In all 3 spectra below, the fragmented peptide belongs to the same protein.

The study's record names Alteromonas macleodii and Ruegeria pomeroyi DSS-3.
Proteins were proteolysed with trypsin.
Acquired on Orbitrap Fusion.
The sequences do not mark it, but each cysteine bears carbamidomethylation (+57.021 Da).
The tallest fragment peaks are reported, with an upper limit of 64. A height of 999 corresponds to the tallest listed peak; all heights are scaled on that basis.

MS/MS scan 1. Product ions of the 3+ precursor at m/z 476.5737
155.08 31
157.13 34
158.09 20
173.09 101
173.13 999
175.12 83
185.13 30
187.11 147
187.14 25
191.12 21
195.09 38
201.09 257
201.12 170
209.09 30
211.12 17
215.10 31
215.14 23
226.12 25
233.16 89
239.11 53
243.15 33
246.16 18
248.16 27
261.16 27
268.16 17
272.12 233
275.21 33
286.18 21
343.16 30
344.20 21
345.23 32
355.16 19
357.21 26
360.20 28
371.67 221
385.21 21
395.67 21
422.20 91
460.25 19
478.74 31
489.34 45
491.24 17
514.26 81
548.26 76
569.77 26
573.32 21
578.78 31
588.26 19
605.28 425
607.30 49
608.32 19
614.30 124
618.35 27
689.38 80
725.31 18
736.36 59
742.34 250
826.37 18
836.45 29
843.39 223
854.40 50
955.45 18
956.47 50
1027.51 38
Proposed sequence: SIAEALTHGGMANR (99%)
Identified fragments:
157.13: internal IA-CO
158.09: y1-NH3
173.09: internal AE-CO
173.13: a2
175.12: y1
185.13: internal IA
187.14: internal LT-CO
195.09: internal HG
201.09: internal AE
201.12: b2
211.12: internal TH-CO
215.14: internal LT
239.11: internal TH
268.16: internal ALT-H2O
272.12: internal AEA
286.18: internal ALT
360.20: y3
371.67: y7^2+
385.21: internal IAEA
422.20: y8^2+
478.74: y9^2+
491.24: y4
514.26: y10^2+
548.26: y5
569.77: y11-H2O^2+
578.78: y11^2+
588.26: y6-NH3
605.28: y6
614.30: y12^2+
725.31: y7-NH3
742.34: y7
826.37: y8-NH3
843.39: y8
956.47: y9
1027.51: y10

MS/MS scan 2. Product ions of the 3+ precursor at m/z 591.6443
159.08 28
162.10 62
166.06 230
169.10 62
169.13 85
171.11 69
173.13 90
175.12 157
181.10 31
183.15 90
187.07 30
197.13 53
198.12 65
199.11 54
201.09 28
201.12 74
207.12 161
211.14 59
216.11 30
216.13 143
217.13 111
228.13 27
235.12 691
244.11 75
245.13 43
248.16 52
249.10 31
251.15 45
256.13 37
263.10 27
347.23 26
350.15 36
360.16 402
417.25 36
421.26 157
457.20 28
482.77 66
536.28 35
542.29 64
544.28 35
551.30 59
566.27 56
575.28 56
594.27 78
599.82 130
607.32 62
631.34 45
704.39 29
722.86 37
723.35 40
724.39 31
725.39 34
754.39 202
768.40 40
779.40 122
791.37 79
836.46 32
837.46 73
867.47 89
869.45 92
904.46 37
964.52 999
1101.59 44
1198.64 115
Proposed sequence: SKPFDPHPLFADFVR (99%)
Identified fragments:
159.08: internal AD-CO
175.12: y1
183.15: internal PL-CO
187.07: internal AD
198.12: b2-H2O
199.11: b2-NH3
207.12: internal PH-CO
211.14: internal PL
216.13: b2
217.13: internal PF-CO
235.12: internal PH
245.13: internal PF
263.10: internal FD
350.15: internal DPH
360.16: internal PFD
421.26: y3
482.77: y8^2+
536.28: y4
542.29: y9-H2O^2+
544.28: internal PLFAD
551.30: y9^2+
575.28: b5
594.27: internal PFDPH
599.82: y10^2+
607.32: y5
754.39: y6
779.40: y13^2+
867.47: y7
964.52: y8
1101.59: y9
1198.64: y10
Probably mixed in: MPVFDEAITHVDLER/3 at m/z 591.29, with y3 417.25, y5 631.34, y6 768.40, y7 869.45

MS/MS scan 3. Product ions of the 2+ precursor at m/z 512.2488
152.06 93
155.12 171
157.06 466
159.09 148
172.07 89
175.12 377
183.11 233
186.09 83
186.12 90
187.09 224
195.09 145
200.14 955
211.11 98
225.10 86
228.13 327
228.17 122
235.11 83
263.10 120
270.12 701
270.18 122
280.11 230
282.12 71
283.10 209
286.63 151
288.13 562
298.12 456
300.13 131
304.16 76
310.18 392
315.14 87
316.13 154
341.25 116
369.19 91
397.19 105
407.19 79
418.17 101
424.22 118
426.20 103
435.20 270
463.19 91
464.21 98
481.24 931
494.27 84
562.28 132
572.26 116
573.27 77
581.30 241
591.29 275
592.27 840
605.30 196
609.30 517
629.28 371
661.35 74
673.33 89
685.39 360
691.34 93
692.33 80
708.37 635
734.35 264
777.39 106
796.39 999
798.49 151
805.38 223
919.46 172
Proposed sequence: EWVQGNYK (99%)
Identified fragments:
159.09: imm W
288.13: a2
298.12: b2-H2O
300.13: internal QGN
310.18: y2
316.13: b2
397.19: b3-H2O
407.19: y3-NH3
424.22: y3
464.21: y4-NH3
481.24: y4
592.27: y5-NH3
609.30: y5
691.34: y6-NH3
708.37: y6
Probably mixed in: LGRYDEAVGHMER/3 at m/z 511.58, with y1 175.12, y2 304.16, y3 435.20, y4 572.26, b5 605.30, y5 629.28, b6 734.35, b7 805.38

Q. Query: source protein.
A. CTP synthase (pyrG, Q5LTV0, Ruegeria pomeroyi).

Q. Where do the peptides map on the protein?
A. SIAEALTHGGMANR (307-320), EWVQGNYK (423-430), SKPFDPHPLFADFVR (524-538).

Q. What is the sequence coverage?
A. In residues: 37 of 547, or 7%.